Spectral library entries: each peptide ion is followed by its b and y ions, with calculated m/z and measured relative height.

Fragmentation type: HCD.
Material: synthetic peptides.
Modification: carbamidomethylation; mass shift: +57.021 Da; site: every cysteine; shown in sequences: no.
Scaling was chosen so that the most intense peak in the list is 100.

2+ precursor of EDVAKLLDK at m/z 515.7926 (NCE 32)
<pre>
	147.1128,65 "y1"
	245.0768,89 "b2"
	262.1397,65 "y2"
	308.7050,5 "y5++"
	344.1452,22 "b3"
	344.2236,18 "y6++"
	375.2238,40 "y3"
	393.7578,57 "y7++"
	415.1823,7 "b4"
	451.2713,36 "y8++"
	488.3079,65 "y4"
	543.2773,4 "b5"
	616.4028,54 "y5"
	656.3614,12 "b6"
	687.4399,100 "y6"
	769.4454,6 "b7"
	786.5084,34 "y7"
	884.4724,9 "b8"
	901.5353,11 "y8"
</pre>

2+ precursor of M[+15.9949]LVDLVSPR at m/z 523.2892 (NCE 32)
<pre>
	175.1190,5 "y1"
	261.1267,42 "b2"
	272.1717,8 "y2"
	359.2037,27 "y3"
	360.1952,40 "b3"
	393.2294,1 "y7++"
	458.2722,29 "y4"
	475.2221,9 "b4"
	571.3562,38 "y5"
	588.3062,3 "b5"
	686.3832,100 "y6"
	687.3746,21 "b6"
	785.4516,93 "y7"
	898.5356,12 "y8"
</pre>

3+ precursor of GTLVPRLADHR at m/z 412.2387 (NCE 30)
<pre>
	159.0764,11 "b2"
	175.1190,23 "y1"
	272.1605,1 "b3"
	312.1779,100 "y2"
	427.2048,1 "y3"
	432.7436,59 "y7++"
	462.2691,4 "b9++"
	482.2778,33 "y8++"
	498.2419,1 "y4"
	530.7985,2 "b10++"
	538.8198,52 "y9++"
	589.3436,3 "y10++"
	611.3260,4 "y5"
</pre>

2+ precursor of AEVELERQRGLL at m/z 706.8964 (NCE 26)
<pre>
	132.1019,1 "y1"
	201.0870,14 "b2"
	245.1860,3 "y2"
	300.1554,7 "b3"
	371.7378,24 "y6++"
	429.1980,9 "b4"
	458.3085,2 "y4"
	492.8011,21 "y8++"
	542.2820,5 "b5"
	556.2964,26 "b9++"
	606.8566,100 "y10++"
	641.3491,18 "b11++"
	671.3246,6 "b6"
	742.4683,10 "y6"
	955.4843,3 "b8"
</pre>

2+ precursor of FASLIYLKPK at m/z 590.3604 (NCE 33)
<pre>
	147.1128,69 "y1"
	219.1128,87 "b2"
	244.1656,77 "y2"
	306.1448,59 "b3"
	372.2605,38 "y3"
	381.2496,7 "y6++"
	419.2289,23 "b4"
	437.7917,10 "y7++"
	481.3077,29 "y8++"
	485.3446,19 "y4"
	516.8262,13 "y9++"
	532.3130,10 "b5"
	648.4079,100 "y5"
	761.4920,73 "y6"
	874.5760,20 "y7"
	961.6081,55 "y8"
	1032.6451,18 "y9"
</pre>

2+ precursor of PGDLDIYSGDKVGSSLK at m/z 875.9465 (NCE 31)
<pre>
	147.1128,11 "y1"
	155.0815,7 "b2"
	260.1969,8 "y2"
	270.1085,64 "b3"
	347.2289,7 "y3"
	383.1925,33 "b4"
	434.2609,4 "y4"
	491.2824,28 "y5"
	498.2195,100 "b5"
	570.7984,5 "y11++"
	590.3508,14 "y6"
	611.3035,18 "b6"
	627.3405,4 "y12++"
	684.8539,4 "y13++"
	718.4457,18 "y7"
	741.3959,17 "y14++"
	774.3668,17 "b7"
	798.9094,7 "y15++"
	827.4202,18 "y16++"
	833.4727,3 "y8"
	861.3989,5 "b8"
	890.4942,22 "y9"
	977.5262,54 "y10"
	1033.4473,7 "b10"
	1140.5895,80 "y11"
	1161.5422,5 "b11"
	1253.6736,35 "y12"
	1260.6107,6 "b12"
	1317.6321,3 "b13"
	1368.7006,28 "y13"
	1481.7845,4 "y14"
</pre>

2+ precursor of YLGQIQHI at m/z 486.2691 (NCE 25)
<pre>
	132.1019,11 "y1"
	269.1608,13 "y2"
	277.1547,25 "b2"
	334.1761,4 "b3"
	397.2194,6 "y3"
	404.7374,5 "y7++"
	510.3035,9 "y4"
	638.3621,3 "y5"
	695.3835,100 "y6"
	808.4676,19 "y7"
</pre>